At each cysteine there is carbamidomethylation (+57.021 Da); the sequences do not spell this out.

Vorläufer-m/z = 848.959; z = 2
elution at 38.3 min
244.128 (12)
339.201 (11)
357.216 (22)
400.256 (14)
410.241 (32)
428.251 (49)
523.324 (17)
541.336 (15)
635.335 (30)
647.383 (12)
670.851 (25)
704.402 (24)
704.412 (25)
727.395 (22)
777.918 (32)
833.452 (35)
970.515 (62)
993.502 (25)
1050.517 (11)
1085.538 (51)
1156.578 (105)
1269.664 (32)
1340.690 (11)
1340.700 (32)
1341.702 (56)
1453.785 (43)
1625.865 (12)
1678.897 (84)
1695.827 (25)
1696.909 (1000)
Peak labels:
| m/z | ion |
|---|---|
| 647.383 | y(5) |
| 704.412 | y(6) |
| 833.452 | y(7) |
| 970.515 | y(8) |
| 1085.538 | y(9) |
| 1156.578 | y(10) |
| 1269.664 | y(11) |
| 635.335 | y(11)++ |
| 1340.700 | y(12) |
| 670.851 | y(12)++ |
| 1453.785 | y(13) |
| 777.918 | y(14)++ |
| 1625.865 | y(15) |
| 244.128 | b(3) |
| 357.216 | b(4) |
| 428.251 | b(5) |
| 541.336 | b(6) |
| 727.395 | b(8) |
| 993.502 | b(10) |
| 1050.517 | b(11) |
| 339.201 | b(4)-H2O |
| 410.241 | b(5)-H2O |
| 523.324 | b(6)-H2O |
| 400.256 | a(5) |
| 1696.909 | prec |
Potential peptides:
- AATIAIADHEGPVYLR - 99%
Molecular formula: C76H121N21O23
Monoisotopic mass: 1695.8944 Da
Bond coverage: 11 of 15
Neutral mass: 1695.903 Da

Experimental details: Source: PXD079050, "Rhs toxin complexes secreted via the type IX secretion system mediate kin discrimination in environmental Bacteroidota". The sample was obtained from Chryseobacterium nematophagum. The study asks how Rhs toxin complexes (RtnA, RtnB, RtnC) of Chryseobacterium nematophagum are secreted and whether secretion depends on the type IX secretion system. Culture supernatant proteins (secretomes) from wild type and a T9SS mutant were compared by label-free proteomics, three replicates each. Sample conditions: material: culture supernatant (secreted proteins); time: overnight culture; extract: TCA precipitation. Proteins were proteolysed with trypsin. The instrument was timsTOF HT.